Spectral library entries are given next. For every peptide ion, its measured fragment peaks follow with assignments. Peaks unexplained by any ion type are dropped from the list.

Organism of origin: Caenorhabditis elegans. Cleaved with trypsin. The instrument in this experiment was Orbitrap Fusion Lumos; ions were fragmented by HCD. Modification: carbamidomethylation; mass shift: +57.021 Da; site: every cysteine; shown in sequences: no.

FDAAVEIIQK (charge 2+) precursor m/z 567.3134
120.081 [87] [immonium F]
129.103 [22] [y1-H2O]
147.113 [34] [y1]
235.109 [53] [a2]
242.151 [21] [int. AAV]
258.147 [25] [y2-NH3]
263.104 [100] [b2]
275.172 [13] [y2]
334.142 [65] [b3]
342.203 [14] [int. VEI]
371.193 [21] [int. AAVE]
388.259 [32] [y3]
405.181 [11] [b4]
484.280 [13] [int. EIIQ]
501.346 [23] [y4]
558.322 [27] [parent-H2O 2+]
630.389 [46] [y5]
729.455 [74] [y6]
800.487 [49] [y7]
871.527 [70] [y8]
986.560 [54] [y9]
Assignment confidence: very high

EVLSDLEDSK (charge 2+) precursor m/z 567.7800
129.102 [13] [y1-H2O]
147.113 [9] [y1]
201.124 [77] [a2]
211.108 [10] [b2-H2O]
229.119 [25] [b2]
234.145 [20] [y2]
324.193 [10] [b3-H2O]
349.173 [19] [y3]
460.204 [8] [y4-H2O]
478.216 [13] [y4]
591.302 [36] [y5]
706.326 [39] [y6]
775.349 [8] [y7-H2O]
793.360 [100] [y7]
906.443 [74] [y8]
Assignment confidence: very high

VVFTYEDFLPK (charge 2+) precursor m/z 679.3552
120.081 [26] [immonium F]
136.076 [10] [immonium Y]
147.113 [10] [y1]
171.150 [100] [a2]
199.145 [59] [b2]
219.150 [6] [int. VF-CO]
221.129 [21] [int. FT-CO]
226.157 [9] [y2-H2O]
244.167 [60] [y2]
247.145 [6] [int. VF]
249.125 [13] [int. FT]
263.102 [7] [int. DF]
265.120 [5] [int. TY]
293.117 [7] [int. YE]
346.214 [13] [b3]
357.251 [18] [y3]
392.147 [8] [int. EDF]
408.143 [10] [int. YED]
504.320 [14] [y4]
509.189 [8] [int. TYED]
555.210 [5] [int. YEDF]
571.287 [5] [y9-H2O 2+]
619.347 [14] [y5]
748.390 [27] [y6]
911.456 [56] [y7]
1012.504 [45] [y8]
1141.570 [5] [y9-H2O]
1159.571 [79] [y9]
Assignment confidence: very high

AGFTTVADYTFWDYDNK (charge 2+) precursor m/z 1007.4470
120.081 [44] [immonium F]
129.103 [10] [y1-H2O]
136.076 [13] [immonium Y]
147.114 [12] [y1]
201.125 [14] [int. TV]
231.114 [17] [int. FT-H2O]
249.123 [16] [int. FT]
261.158 [35] [y2]
276.133 [13] [b3]
288.136 [16] [int. GFT-H2O]
306.148 [12] [int. GFT]
359.172 [26] [b4-H2O]
376.185 [23] [y3]
449.182 [13] [int. FWD]
460.217 [24] [b5-H2O]
539.251 [43] [y4]
654.274 [57] [y5]
822.346 [12] [y6-H2O]
840.352 [50] [y6]
987.420 [33] [y7]
1088.477 [39] [y8]
1251.531 [46] [y9]
1366.568 [41] [y10]
1437.596 [100] [y11]
1536.693 [29] [y12]
1637.730 [26] [y13]
Assignment confidence: very high